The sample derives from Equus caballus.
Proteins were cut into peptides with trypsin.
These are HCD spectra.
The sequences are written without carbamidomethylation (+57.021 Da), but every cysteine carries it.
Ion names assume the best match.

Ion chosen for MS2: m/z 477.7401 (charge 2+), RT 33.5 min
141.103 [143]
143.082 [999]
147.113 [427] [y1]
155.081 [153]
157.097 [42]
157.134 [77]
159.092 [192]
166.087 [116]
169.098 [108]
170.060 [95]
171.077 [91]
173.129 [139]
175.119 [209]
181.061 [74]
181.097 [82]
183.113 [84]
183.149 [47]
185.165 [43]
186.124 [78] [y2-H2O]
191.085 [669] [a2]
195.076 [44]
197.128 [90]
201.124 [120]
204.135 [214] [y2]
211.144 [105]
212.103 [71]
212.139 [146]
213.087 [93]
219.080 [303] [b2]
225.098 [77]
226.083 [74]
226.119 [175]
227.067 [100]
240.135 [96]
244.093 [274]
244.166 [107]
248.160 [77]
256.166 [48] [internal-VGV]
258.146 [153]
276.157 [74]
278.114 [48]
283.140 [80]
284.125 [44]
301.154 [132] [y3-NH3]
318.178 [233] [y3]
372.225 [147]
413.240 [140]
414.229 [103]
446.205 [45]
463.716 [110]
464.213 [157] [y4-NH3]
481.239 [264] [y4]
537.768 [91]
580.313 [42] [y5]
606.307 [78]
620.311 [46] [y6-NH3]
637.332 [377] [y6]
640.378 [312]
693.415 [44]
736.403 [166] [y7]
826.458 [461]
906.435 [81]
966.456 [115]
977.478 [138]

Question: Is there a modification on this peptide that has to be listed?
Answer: No, none to report.

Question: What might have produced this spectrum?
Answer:
* SMVGVYNGK (near certain)

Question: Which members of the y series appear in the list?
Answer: y1, y2, y3, y4, y5, y6 and y7.

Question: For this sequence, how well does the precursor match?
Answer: The expected m/z is 477.7393, making the error +1.7 ppm.

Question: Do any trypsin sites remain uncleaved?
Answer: No missed cleavages.